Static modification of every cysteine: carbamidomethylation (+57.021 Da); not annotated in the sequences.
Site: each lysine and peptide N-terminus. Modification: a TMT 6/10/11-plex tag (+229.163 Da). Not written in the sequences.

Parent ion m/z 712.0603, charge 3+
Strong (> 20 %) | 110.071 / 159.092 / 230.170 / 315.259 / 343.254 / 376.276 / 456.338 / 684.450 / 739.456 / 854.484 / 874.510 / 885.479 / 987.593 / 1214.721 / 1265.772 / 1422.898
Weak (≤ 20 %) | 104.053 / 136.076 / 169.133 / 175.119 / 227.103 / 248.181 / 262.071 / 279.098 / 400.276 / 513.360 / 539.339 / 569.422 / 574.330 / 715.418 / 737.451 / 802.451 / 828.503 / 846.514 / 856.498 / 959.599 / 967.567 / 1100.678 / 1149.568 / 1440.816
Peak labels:
110.07 immonium H
136.08 immonium Y
159.09 immonium W
230.17 intact tag
279.10 y2-NH3
400.28 b2
737.45 b5
846.51 a6
856.50 b6-H2O
874.51 b6
959.60 a7
987.59 b7
1100.68 b8
1214.72 b9
1440.82 b11
Suggested sequence: AVVHTHLLNPEWLVNY (likely, 80%)
Neutral mass: 2133.159 Da

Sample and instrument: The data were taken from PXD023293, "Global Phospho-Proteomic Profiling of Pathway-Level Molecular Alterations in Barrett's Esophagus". Sample source (organism): Homo sapiens. Conditions of this sample: material: esophageal biopsy; multiplexed: Barrett's esophagus, paired adjacent normal and non-Barrett's control biopsies. The protein sample was treated with trypsin for digestion. For these measurements the instrument was Q Exactive HF-X. Fragment m/z values are singly charged equivalents where a charge could be assigned, and as recorded otherwise.